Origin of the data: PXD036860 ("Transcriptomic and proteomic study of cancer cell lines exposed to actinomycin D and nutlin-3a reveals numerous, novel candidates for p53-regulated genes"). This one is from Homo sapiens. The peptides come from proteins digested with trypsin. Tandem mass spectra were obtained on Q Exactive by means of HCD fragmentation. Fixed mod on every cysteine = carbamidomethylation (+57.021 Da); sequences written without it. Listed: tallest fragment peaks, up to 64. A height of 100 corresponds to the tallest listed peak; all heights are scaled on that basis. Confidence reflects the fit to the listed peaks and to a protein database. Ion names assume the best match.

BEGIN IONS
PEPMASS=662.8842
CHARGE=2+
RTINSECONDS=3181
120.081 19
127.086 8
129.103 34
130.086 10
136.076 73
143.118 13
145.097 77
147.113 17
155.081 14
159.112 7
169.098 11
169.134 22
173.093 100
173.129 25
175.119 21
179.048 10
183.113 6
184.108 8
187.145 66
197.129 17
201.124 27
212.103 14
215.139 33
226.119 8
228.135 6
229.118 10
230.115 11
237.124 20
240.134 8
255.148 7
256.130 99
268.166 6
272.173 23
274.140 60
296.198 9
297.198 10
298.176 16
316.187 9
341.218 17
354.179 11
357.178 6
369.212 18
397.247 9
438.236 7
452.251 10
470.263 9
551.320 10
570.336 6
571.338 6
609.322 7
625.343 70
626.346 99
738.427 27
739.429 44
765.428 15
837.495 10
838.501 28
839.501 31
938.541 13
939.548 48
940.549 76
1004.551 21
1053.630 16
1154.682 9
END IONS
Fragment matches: 175.119 (y1), 272.173 (y2), 625.343 (y5), 738.427 (y6), 837.495 (y7), 938.541 (y8), 173.093 (b2), 274.140 (b3), 255.148 (y2-17), 155.081 (b2-18), 256.130 (b3-18), 369.212 (b4-18), 470.263 (b5-18), 145.097 (a2), 298.176 (internal TIT-18), 316.187 (internal TIT), 354.179 (internal PQQ)
Sequences that fit:
#1 TATITVLPQQPR | 0.99
Molecular formula: C58H101N17O18
Matched intensity: 38%
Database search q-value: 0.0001
Protein match: Tyrosine-protein kinase receptor UFO (AXL, P30530)
Observed mass: 1323.754 Da
Residues whose order the peaks leave open: T1-A2, P8-Q10